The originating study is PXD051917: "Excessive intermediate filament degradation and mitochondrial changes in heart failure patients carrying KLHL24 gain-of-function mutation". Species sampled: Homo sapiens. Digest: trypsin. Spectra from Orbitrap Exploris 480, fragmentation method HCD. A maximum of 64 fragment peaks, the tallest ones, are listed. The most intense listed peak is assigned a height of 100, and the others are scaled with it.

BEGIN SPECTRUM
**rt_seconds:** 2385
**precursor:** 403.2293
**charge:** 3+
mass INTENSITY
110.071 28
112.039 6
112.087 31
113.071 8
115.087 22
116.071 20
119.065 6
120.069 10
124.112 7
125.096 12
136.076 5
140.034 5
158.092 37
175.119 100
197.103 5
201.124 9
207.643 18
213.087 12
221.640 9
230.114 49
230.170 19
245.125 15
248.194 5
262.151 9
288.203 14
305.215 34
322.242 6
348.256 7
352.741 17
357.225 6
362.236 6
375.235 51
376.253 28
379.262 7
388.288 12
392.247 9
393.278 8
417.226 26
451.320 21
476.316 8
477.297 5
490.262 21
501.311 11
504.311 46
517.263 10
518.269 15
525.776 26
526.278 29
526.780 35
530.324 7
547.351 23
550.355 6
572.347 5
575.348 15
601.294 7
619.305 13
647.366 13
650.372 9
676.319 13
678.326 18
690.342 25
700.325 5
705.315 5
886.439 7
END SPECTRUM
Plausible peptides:
- (+304.21)-GRAEDLSR (prob. 0.99)
Share of listed intensity explained: 37% | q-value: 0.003 | Protein match: rRNA methyltransferase 3, mitochondrial (MRM3, Q9HC36) | Residues: 408-415 | Taxon: Homo sapiens | Observed mass: 1206.666 Da | Residues whose order the peaks leave open: none
Explained peaks: 112.087 [imm(R-NH3)]; 158.092 [y1-NH3]; 175.119 [y1]; 245.125 [y2-NH3]; 262.151 [y2]; 305.215 [cleaved tag]; 357.225 [y3-H2O]; 362.236 [b1]; 375.235 [y3]; 417.226 [b5(2+)]; 490.262 [y4]; 501.311 [b2-NH3]; 572.347 [b3-NH3]; 601.294 [y5-H2O]; 619.305 [y5]; 690.342 [y6]